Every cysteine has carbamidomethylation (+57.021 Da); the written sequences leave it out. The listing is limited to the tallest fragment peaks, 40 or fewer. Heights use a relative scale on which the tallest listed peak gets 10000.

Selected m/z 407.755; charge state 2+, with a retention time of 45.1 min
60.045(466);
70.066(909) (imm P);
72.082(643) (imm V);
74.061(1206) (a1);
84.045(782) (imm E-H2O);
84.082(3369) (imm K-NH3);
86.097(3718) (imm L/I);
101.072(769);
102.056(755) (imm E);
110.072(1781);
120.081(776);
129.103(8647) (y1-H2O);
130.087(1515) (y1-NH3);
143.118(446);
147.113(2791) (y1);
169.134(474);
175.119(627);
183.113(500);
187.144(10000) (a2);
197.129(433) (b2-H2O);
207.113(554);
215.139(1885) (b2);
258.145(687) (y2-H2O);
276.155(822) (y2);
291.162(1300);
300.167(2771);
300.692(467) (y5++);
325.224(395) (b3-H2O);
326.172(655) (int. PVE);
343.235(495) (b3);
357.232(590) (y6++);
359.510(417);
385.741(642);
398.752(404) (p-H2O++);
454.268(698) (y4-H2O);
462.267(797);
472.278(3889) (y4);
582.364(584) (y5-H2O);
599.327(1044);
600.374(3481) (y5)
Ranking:
1. TLKPVEK (99%)
PTMs: none
Chemical formula: C37H67N9O11
Matched intensity: 79%
Organism: Saccharomyces cerevisiae
Precursor neutral mass: 813.495 Da

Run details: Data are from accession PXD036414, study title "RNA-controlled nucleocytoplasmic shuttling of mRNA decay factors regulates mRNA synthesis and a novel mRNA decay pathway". Derived from Saccharomyces cerevisiae. Conditions of this sample: treatment: anti-FLAG pull-down (bait Xrn1-FLAG); extract: SDS-PAGE in-gel tryptic digest. Protease used: trypsin. Setup: Q Exactive, HCD.